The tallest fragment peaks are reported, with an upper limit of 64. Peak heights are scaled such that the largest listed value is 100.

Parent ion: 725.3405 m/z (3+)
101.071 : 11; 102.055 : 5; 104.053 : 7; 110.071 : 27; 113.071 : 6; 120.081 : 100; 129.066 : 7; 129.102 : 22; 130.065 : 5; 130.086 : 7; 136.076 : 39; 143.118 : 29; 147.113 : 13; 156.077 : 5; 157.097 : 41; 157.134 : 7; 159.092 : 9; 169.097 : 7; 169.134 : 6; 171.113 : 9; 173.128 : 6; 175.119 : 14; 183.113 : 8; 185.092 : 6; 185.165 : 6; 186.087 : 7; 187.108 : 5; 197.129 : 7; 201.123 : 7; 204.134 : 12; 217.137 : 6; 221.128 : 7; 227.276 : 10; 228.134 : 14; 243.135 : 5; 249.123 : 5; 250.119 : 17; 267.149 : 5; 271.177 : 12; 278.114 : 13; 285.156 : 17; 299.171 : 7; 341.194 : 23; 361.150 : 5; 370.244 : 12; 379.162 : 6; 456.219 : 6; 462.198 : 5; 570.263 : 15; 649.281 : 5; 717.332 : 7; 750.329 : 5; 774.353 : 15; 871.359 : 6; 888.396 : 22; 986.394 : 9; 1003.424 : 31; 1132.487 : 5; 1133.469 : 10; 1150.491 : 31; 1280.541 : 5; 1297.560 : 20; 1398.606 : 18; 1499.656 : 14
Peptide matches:
1) VGAGINYTTFFDNGFNDHGK (very strong)
Mods: none
Theoretical neutral mass: 2172.9865 Da
Mass error: +6.1 ppm
Explained intensity: 80%
Bond coverage: 16 of 19
Specificity: one end was not made by the enzyme
Stretches of unproven order: V1-G2, I5-Y7
Ion assignments:
101.071 : 11 (GA-CO internal); 102.055 : 5 (?); 104.053 : 7 (?); 110.071 : 27 (imm H); 113.071 : 6 (?); 120.081 : 100 (imm F); 129.066 : 7 (GA internal); 129.102 : 22 (a(2)); 130.065 : 5 (?); 130.086 : 7 (y(1)-NH3); 136.076 : 39 (imm Y); 143.118 : 29 (GI-CO internal); 147.113 : 13 (y(1)); 156.077 : 5 (?); 157.097 : 41 (b(2)); 157.134 : 7 (?); 159.092 : 9 (?); 169.097 : 7 (?); 169.134 : 6 (?); 171.113 : 9 (GI internal); 173.128 : 6 (?); 175.119 : 14 (?); 183.113 : 8 (?); 185.092 : 6 (?); 185.165 : 6 (?); 186.087 : 7 (GAG internal); 187.108 : 5 (y(2)-NH3); 197.129 : 7 (?); 201.123 : 7 (?); 204.134 : 12 (y(2)); 217.137 : 6 (?); 221.128 : 7 (TF-CO internal); 227.276 : 10 (?); 228.134 : 14 (b(3)); 243.135 : 5 (?); 249.123 : 5 (TF internal); 250.119 : 17 (NY-CO internal); 267.149 : 5 (b(4)-H2O); 271.177 : 12 (?); 278.114 : 13 (NY internal); 285.156 : 17 (b(4)); 299.171 : 7 (GAGI internal); 341.194 : 23 (y(3)); 361.150 : 5 (NYT-H2O internal); 370.244 : 12 (?); 379.162 : 6 (NYT internal); 456.219 : 6 (y(4)); 462.198 : 5 (?); 570.263 : 15 (y(5)); 649.281 : 5 (y(11) 2+); 717.332 : 7 (y(6)); 750.329 : 5 (y(13) 2+); 774.353 : 15 (y(7)); 871.359 : 6 (?); 888.396 : 22 (y(8)); 986.394 : 9 (y(9)-NH3); 1003.424 : 31 (y(9)); 1132.487 : 5 (y(10)-H2O); 1133.469 : 10 (y(10)-NH3); 1150.491 : 31 (y(10)); 1280.541 : 5 (y(11)-NH3); 1297.560 : 20 (y(11)); 1398.606 : 18 (y(12)); 1499.656 : 14 (y(13))

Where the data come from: Protease for the digest: trypsin. Frag. method: HCD.